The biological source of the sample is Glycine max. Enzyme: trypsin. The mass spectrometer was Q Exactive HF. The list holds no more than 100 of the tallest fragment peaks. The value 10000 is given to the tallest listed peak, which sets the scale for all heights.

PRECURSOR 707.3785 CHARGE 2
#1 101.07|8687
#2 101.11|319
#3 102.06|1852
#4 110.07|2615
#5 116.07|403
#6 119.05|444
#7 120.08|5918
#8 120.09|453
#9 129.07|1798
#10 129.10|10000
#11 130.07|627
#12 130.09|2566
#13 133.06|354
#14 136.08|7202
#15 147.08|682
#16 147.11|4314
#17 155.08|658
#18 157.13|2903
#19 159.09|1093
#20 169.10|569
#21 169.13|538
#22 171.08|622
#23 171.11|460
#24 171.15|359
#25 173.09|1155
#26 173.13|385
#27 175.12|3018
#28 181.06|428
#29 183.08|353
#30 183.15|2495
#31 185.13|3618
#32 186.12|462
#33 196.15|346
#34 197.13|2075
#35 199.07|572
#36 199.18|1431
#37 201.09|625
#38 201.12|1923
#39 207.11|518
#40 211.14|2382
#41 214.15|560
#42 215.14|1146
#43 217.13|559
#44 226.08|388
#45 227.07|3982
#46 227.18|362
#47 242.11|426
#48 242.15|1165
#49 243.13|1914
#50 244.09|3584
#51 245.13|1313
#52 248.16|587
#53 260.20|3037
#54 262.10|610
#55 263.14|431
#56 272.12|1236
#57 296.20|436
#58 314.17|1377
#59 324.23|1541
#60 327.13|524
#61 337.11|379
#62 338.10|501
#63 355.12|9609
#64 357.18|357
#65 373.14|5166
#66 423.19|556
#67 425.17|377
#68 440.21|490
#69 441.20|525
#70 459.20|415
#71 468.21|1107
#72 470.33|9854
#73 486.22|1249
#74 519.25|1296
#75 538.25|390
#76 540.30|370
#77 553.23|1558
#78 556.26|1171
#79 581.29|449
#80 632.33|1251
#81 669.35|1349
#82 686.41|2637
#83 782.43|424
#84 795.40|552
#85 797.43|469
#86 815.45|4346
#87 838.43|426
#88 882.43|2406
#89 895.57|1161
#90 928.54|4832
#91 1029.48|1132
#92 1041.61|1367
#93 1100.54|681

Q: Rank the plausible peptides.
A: EDQLLETDPILK - firm, 99%

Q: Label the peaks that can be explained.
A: 129.10 y1-H2O, 470.33 y4, 355.12 b3-H2O, 101.07 imm. Q, 373.14 b3, 928.54 y8, 815.45 y7, 147.11 y1, 227.07 b2-H2O, 260.20 y2, 686.41 y6, 130.09 y1-NH3, 102.06 a1, 324.23 internal PIL, 486.22 b4, 468.21 b4-H2O, 581.29 b5-H2O, 459.20 internal LETD, 357.18 internal DQL, 101.11 imm. K
Likely interfering peptide: LAEAFSYLETNR, 2+, precursor 707.36. Ions: 175.12 y1, 185.13 b2, 314.17 b3, 519.25 y4, 632.33 y5, 795.40 y6, 882.43 y7, 1100.54 y9